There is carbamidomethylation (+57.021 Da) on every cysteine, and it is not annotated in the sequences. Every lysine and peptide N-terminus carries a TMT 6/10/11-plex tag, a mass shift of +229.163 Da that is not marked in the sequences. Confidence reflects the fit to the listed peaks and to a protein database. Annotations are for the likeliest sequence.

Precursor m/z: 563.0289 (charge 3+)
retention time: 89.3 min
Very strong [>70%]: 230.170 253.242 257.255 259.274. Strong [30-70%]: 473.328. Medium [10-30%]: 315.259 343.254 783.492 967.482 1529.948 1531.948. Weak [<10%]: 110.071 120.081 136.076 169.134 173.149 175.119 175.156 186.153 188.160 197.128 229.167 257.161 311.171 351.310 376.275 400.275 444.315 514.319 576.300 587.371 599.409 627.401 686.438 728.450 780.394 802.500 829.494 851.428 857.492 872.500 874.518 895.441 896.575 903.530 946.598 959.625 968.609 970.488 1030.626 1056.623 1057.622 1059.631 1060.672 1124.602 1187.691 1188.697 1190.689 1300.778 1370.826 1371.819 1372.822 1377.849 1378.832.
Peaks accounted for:
  376.275 y1 +K
  473.328 y2 +P
  959.625 y4 +EK
  1060.672 y5 +T
  343.254 b1 +I
  400.275 b2 +G
  514.319 b3 +N
  627.401 b4 +I
  728.450 b5 +T
  857.492 b6 +E
  315.259 a1
  599.409 a4
  829.494 a6
  230.170 tag ion
Suggested sequence: IGNITEKPK
Probability: 99%
Other possibilities: none in contention
Modifications: only the fixed ones
Chemical formula: C68[13C]12H138N15[15N]3O20
Calculated monoisotopic mass: 1686.0648 Da
Precursor mass error: +0.0 ppm
Intensity explained: 31%
Cleavages seen: 8 of 8
Taxon: Mytilus galloprovincialis
Precursor neutral mass: 1686.065 Da

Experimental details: The analysed material came from Mytilus galloprovincialis. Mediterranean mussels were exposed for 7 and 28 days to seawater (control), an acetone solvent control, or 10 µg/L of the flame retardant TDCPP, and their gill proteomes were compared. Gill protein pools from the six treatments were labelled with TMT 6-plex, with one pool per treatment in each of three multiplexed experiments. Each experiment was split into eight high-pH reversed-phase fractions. Sample conditions: run type: fraction series; material: gills; mixed conditions: control, solvent control (acetone) and TDCPP 10 µg/L at 7 and 28 days; extract: high pH reversed-phase peptide fraction; fraction: fraction 7. The protein sample was treated with trypsin for digestion. Instrument for these spectra: LTQ Orbitrap Elite.